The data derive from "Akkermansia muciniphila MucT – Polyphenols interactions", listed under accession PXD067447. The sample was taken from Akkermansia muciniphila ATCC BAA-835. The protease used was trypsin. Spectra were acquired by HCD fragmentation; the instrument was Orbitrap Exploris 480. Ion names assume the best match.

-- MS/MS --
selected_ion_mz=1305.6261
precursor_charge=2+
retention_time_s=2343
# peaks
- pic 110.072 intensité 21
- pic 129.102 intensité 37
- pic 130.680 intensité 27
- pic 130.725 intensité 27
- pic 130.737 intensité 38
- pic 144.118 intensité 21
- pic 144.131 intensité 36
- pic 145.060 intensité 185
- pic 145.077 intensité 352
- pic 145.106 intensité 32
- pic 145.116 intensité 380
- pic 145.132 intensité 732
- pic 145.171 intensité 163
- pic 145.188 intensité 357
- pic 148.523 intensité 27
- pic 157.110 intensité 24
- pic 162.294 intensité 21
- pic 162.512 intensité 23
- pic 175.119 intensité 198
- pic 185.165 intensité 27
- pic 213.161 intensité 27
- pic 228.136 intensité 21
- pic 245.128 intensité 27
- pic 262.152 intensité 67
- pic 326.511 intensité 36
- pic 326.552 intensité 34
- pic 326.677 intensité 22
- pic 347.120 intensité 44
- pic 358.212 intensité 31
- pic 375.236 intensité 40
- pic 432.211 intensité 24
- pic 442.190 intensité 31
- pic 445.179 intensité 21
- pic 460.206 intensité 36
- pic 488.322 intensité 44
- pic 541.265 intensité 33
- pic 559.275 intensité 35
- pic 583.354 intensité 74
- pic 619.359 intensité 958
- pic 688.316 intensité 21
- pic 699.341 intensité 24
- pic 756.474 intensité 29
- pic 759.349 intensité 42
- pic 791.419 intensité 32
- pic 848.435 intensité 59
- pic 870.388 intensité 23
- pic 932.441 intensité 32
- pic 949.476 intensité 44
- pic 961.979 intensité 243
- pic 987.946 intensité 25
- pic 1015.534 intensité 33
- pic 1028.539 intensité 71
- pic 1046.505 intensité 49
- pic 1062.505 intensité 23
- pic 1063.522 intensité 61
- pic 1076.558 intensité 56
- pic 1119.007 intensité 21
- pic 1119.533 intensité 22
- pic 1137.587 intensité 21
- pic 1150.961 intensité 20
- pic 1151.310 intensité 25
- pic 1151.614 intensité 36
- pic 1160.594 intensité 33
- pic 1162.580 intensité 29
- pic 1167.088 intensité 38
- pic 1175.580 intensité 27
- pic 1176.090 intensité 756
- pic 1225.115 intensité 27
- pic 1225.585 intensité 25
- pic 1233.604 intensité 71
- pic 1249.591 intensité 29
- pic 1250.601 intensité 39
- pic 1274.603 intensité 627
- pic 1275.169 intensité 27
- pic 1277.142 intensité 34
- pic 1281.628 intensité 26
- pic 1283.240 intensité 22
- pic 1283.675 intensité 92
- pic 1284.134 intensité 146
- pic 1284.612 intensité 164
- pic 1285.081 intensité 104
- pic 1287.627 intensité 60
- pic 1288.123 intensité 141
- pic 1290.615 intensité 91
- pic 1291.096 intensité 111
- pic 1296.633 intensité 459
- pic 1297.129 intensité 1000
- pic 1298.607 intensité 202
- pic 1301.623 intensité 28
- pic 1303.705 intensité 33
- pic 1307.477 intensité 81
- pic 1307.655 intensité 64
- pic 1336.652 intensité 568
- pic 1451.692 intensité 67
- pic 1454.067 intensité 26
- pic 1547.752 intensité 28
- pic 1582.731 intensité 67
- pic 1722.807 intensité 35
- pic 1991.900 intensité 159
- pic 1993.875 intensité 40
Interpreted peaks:
* 175.12 = y(1) +R
* 262.15 = y(2) +S
* 375.24 = y(3) +L
* 488.32 = y(4) +L
* 619.36 = y(5) +M
* 791.42 = y(7) +GD
* 848.44 = y(8) +G
* 949.48 = y(9) +T
* 1063.52 = y(10) +N
* 1162.58 = y(11) +V
* 1336.65 = y(13) +SS
* 1451.69 = y(14) +D
* 1582.73 = y(15) +M
* 961.98 = y(18)(2+) +ALR
* 1176.09 = y(22)(2+)
* 1233.60 = y(23)(2+) +D
* 1277.14 = y(24)(2+) +S
* 145.06 = b(2) +GS
* 347.12 = b(4) +DS
* 460.21 = b(5) +L
* 559.28 = b(6) +V
* 688.32 = b(7) +E
* 759.35 = b(8) +A
* 1028.54 = b(10) +LR
* 1274.60 = b(12) +MD
* 1547.75 = b(15) +SSV
* 1991.90 = b(20)
* 157.11 = y(1)-18
* 245.13 = y(2)-17
* 358.21 = y(3)-17
* 932.44 = y(9)-17
* 1046.51 = y(10)-17
* 1167.09 = y(22)-18(2+)
* 442.19 = b(5)-18
* 541.27 = b(6)-18
* 987.95 = b(20)-17(2+)
* 432.21 = a(5)
* 1296.63 = prec-18(2+)
* 1297.13 = prec-17(2+)
* 185.17 = int(LV-28)
* 213.16 = int(LV)
Candidate: GSDSLVEALRMDSSVNTGGDMLLSR, probability 99%
Modifications: none | Elemental formula: C105H180N32O41S2 | Error: -1.9 ppm | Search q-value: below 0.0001 | Species: Akkermansia muciniphila | Neutral mass: 2609.238 Da